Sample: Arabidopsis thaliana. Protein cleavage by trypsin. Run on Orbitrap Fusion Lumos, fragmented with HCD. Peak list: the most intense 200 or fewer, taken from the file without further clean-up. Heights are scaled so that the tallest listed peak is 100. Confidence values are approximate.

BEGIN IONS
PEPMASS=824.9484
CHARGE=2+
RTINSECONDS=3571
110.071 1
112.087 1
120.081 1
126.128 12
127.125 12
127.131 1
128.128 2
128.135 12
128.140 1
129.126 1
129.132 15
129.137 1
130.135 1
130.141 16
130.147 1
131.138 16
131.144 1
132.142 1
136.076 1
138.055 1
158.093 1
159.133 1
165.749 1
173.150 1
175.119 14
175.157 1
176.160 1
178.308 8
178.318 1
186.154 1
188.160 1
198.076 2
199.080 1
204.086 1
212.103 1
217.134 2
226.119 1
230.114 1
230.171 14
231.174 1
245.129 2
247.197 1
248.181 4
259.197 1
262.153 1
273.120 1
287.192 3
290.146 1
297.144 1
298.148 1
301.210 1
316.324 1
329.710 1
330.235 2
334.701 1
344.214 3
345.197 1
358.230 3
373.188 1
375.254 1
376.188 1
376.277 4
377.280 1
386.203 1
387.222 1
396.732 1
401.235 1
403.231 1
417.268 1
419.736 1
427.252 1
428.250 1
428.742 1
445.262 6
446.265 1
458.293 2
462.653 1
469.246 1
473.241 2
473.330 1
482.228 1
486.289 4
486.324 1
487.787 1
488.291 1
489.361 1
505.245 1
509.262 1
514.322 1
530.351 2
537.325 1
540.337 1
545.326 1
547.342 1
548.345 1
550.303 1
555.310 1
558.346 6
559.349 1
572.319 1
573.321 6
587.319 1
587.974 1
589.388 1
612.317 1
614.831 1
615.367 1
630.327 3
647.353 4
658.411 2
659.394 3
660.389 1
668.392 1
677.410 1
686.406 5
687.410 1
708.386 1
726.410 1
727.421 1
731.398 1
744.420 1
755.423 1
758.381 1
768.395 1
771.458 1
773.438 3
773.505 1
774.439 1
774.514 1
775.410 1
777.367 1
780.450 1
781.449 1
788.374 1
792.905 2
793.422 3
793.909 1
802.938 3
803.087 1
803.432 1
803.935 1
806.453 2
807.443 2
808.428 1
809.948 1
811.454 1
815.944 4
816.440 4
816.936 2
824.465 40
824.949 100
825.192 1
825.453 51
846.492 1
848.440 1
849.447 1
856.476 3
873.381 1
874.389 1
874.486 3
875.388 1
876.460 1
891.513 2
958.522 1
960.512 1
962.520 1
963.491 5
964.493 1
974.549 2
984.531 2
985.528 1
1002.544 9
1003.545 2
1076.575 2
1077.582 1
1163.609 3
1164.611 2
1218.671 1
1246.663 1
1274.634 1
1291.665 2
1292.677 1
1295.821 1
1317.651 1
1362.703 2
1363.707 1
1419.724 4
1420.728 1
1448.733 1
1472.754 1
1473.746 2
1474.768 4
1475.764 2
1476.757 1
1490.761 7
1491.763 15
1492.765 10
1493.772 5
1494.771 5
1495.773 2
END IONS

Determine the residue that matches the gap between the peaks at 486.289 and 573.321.
The gap comes to 87.032. The residue that fits is serine (S), residue mass 87.032.

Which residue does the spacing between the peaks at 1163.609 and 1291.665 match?
The distance between the peaks is 128.056, which fits the residue mass of glutamine (Q), 128.059.

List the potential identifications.
#1 [TMT6plex]-GAQSISTQPFLDR: 99%

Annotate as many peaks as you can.
112.087 = R-NH3 immonium; 120.081 = F immonium; 126.128 = reporter; 127.125 = reporter; 127.131 = reporter; 128.128 = reporter; 128.135 = reporter; 128.140 = reporter; 129.126 = reporter; 129.132 = reporter; 129.137 = reporter; 130.135 = reporter; 130.141 = reporter; 130.147 = reporter; 131.138 = reporter; 131.144 = reporter; 132.142 = reporter iso1; 158.093 = y(1)-NH3; 175.119 = y(1); 212.103 = int. TQ-H2O; 217.134 = int. PF-CO; 226.119 = int. QP; 230.114 = int. TQ; 230.171 = intact tag; 231.174 = intact tag iso1; 245.129 = int. PF; 259.197 = a(1); 273.120 = y(2)-NH3; 287.192 = b(1); 290.146 = y(2); 330.235 = a(2); 358.230 = b(2); 373.188 = int. QPF; 376.188 = int. FLD; 386.203 = y(3)-NH3; 403.231 = y(3); 458.293 = a(3); 473.241 = y(8)-H2O++; 486.289 = b(3); 545.326 = a(4); 550.303 = y(4); 555.310 = b(4)-H2O; 573.321 = b(4); 630.327 = y(5)-NH3; 647.353 = y(5); 658.411 = a(5); 668.392 = b(5)-H2O; 686.406 = b(5); 687.410 = b(5) iso1; 755.423 = b(6)-H2O; 758.381 = y(6)-NH3; 773.438 = b(6); 774.439 = b(6) iso1; 775.410 = y(6); 815.944 = parent-H2O++; 816.440 = parent-H2O++ iso1; 816.936 = parent-H2O++ iso2; 824.949 = parent++; 825.453 = parent++ iso1; 846.492 = a(7); 856.476 = b(7)-H2O; 874.486 = b(7); 876.460 = y(7); 963.491 = y(8); 964.493 = y(8) iso1; 974.549 = a(8); 984.531 = b(8)-H2O; 985.528 = b(8)-H2O iso1; 1002.544 = b(8); 1003.545 = b(8) iso1; 1076.575 = y(9); 1077.582 = y(9) iso1; 1163.609 = y(10); 1164.611 = y(10) iso1; 1218.671 = a(10); 1246.663 = b(10); 1274.634 = y(11)-NH3; 1291.665 = y(11); 1292.677 = y(11) iso1; 1362.703 = y(12); 1363.707 = y(12) iso1; 1474.768 = b(12); 1475.764 = b(12) iso1; 1476.757 = b(12) iso2

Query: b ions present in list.
b1, b2, b3, b4, b5, b6, b7, b8, b10 and b12.